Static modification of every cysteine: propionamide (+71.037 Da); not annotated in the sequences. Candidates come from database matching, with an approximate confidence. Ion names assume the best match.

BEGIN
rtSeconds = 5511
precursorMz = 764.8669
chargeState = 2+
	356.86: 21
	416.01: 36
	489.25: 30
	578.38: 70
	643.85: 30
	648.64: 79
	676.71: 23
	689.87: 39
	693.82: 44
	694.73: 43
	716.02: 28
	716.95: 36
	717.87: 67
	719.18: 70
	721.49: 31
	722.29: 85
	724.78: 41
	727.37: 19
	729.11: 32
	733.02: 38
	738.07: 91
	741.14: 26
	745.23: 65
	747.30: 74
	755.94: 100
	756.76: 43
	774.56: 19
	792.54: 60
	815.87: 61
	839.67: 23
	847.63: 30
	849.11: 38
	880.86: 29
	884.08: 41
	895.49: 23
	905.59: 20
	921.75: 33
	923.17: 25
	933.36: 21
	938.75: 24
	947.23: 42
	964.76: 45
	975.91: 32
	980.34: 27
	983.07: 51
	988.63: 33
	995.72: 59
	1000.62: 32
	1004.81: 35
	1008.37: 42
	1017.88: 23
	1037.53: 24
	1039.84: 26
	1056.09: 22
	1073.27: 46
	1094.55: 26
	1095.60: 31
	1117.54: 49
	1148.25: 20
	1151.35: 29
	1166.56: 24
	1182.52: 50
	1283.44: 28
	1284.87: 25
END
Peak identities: y5 = 578.38 | y7 = 792.54 | y10 = 1095.60 | y11 = 1182.52 | y12 = 1283.44 | b4-H2O = 416.01 | b9-H2O = 933.36 | a10 = 980.34 | y9 or b10 = 1008.37 | p-H2O++ = 755.94
Leading candidate: NMTSSSETIGNIFK
Confidence: 0.99
Alternative assignments: none in contention
Chemical formula: C64H105N17O24S; Calculated mass: 1527.7239 Da; Error: -3.0 ppm; Share of listed intensity explained: 18%; Cleavages seen: 5 of 13; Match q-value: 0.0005; Source protein: Uncharacterized protein (CPZ25_006860, A0A4V1GLV0); Protein's organism: Eubacterium maltosivorans; Order not shown by the fragments: N1-M2, S5-E7, T8-I9, G10-K14

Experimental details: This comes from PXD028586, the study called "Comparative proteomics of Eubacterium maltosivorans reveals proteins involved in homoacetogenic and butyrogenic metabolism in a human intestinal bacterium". Taxon: Eubacterium maltosivorans. Recorded for this sample: material: cells; time: late exponential phase. Digestion was done with trypsin. Spectra were recorded on LTQ Orbitrap using CID fragmentation. Low-resolution MS/MS; allow 0.5 m/z on fragment masses.